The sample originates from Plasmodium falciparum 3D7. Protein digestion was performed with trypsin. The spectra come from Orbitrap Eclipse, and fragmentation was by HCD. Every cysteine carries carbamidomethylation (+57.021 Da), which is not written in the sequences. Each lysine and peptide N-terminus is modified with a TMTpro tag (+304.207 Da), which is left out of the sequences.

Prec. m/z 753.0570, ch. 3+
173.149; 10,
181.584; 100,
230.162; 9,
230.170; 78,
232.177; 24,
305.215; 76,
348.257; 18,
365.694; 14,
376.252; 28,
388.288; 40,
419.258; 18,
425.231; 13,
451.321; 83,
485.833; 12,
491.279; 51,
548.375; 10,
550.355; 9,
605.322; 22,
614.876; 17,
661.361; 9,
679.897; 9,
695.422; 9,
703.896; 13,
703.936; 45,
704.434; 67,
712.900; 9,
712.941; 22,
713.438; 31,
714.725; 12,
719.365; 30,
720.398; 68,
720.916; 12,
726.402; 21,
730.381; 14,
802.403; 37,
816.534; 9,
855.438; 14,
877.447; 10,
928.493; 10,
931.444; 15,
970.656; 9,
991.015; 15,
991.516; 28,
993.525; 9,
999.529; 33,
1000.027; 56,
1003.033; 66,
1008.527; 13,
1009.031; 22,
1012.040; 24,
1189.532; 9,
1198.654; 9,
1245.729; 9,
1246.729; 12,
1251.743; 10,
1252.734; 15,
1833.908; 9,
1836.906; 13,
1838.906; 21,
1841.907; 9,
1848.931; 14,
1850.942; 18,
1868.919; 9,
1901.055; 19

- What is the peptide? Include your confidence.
  ADNNT[Phospho]EEESKK
Posterior probability: 99%

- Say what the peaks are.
  whole tag (305.215), a1 (348.257), b1 (376.252), y1 (451.321), y3^2+ (485.833), b2 (491.279), y4^2+ (550.355), b3 (605.322), y5^2+ (614.876), b4 (719.365), prec-H3PO4^3+ (720.398), y7-H3PO4^2+ (720.916), b5-H3PO4 (802.403), b6-H3PO4 (931.444), y3 (970.656), b8-H3PO4 (1189.532)

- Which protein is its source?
  Uncharacterized protein (PF3D7_1332200, A0A5K1K8U2), residues 563 to 573.

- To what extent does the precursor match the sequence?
  m/z calculated: 753.0558. Resulting error: +1.6 ppm.

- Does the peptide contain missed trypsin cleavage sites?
  1, on the C-terminal side of K10.